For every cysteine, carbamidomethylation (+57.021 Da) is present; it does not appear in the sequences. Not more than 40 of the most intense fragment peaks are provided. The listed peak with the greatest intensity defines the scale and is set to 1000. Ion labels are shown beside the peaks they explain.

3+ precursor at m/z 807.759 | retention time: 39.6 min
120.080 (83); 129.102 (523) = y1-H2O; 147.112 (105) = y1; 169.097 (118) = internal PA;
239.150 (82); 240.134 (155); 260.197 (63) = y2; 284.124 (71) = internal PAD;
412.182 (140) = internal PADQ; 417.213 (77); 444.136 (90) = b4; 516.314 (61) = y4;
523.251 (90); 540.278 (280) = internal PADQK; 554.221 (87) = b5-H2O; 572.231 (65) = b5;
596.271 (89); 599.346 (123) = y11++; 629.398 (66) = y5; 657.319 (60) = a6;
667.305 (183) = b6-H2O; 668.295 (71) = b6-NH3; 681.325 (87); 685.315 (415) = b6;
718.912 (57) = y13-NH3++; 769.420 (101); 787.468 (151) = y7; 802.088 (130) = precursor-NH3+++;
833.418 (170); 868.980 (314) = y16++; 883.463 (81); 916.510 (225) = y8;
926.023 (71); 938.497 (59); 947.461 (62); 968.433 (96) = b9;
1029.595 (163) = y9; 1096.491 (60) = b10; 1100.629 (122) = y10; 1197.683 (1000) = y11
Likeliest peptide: [+42.0106]-DNGDKIPADQKPAIESALQQLK - 0.85 / something else - 0.15
Mods: acetylation on the N-terminus
Calculated monoisotopic mass: 2420.2547 Da
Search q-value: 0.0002
Source protein: Chaperone protein DnaK (dnaK, A0A2G8I9B2)
Protein's organism: Prevotella intermedia
Order taken from the database: D1-D4, P7-D9, S16-A17

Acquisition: Species sampled: Prevotella intermedia ATCC 25611 = DSM 20706. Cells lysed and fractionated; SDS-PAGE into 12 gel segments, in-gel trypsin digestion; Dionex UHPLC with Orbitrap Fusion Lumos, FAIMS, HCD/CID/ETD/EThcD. The sample was digested using trypsin. MS used: Orbitrap Fusion Lumos.